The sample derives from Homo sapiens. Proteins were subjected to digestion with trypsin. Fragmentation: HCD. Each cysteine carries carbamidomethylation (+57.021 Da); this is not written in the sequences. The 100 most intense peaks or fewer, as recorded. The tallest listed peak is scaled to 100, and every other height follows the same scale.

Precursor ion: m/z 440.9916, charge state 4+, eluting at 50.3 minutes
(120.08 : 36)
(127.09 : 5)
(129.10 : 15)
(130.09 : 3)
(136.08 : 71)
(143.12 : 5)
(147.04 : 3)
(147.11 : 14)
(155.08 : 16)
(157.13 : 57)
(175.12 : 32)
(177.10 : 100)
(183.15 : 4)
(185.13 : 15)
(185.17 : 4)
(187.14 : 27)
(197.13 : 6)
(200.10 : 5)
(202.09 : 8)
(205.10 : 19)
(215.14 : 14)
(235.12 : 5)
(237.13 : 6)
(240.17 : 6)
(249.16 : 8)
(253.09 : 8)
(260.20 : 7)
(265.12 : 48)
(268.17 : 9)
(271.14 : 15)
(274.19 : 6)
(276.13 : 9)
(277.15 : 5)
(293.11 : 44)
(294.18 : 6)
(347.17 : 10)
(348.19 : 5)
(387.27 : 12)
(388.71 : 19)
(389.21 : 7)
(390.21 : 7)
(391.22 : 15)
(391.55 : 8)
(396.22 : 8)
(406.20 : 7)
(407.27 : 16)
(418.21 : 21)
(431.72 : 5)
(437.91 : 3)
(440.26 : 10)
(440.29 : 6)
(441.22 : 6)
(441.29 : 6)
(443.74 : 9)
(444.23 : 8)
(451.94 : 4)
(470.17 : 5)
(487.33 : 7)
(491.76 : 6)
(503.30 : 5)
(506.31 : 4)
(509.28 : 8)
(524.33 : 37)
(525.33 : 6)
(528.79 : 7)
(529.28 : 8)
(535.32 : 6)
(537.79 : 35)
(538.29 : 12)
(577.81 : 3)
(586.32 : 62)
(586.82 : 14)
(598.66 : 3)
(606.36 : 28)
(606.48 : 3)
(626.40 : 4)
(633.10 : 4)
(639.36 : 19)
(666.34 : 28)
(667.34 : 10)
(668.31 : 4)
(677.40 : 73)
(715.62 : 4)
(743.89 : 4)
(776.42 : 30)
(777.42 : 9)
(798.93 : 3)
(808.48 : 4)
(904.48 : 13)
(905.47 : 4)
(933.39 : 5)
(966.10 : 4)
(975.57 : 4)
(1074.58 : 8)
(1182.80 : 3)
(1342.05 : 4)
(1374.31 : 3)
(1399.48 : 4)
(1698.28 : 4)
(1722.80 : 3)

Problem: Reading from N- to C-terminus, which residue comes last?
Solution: R, arginine.

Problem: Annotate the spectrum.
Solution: 175.12 = y1 | 274.19 = y2 | 387.27 = y3 | 524.33 = y4 | 639.36 = y5 | 776.42 = y6 | 388.71 = y6^2+ | 904.48 = y7 | 509.28 = y8^2+ | 1074.58 = y9 | 537.79 = y9^2+ | 586.32 = y10^2+ | 391.22 = y10^3+ | 185.13 = b2 | 348.19 = b3 | 443.74 = y7-H2O^2+ | 444.23 = y7-NH3^2+ | 528.79 = y9-H2O^2+ | 529.28 = y9-NH3^2+ | 577.81 = y10-NH3^2+ | 157.13 = a2 | 268.17 = LPG internal | 396.22 = PGLQ internal | 406.20 = LYE internal | 136.08 = imm. Y | 389.21 = y6^2+ iso1 | 391.55 = y10^3+ iso1 | 525.33 = y4 iso1 | 538.29 = y9^2+ iso1 | 586.82 = y10^2+ iso1 | 777.42 = y6 iso1 | 905.47 = y7 iso1

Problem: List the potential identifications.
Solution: ALYELPGLQHDHIVR (99%)

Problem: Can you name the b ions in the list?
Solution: b2 and b3.

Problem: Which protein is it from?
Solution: Anti-Muellerian hormone type-2 receptor (AMHR2, Q16671), residues 245 to 259.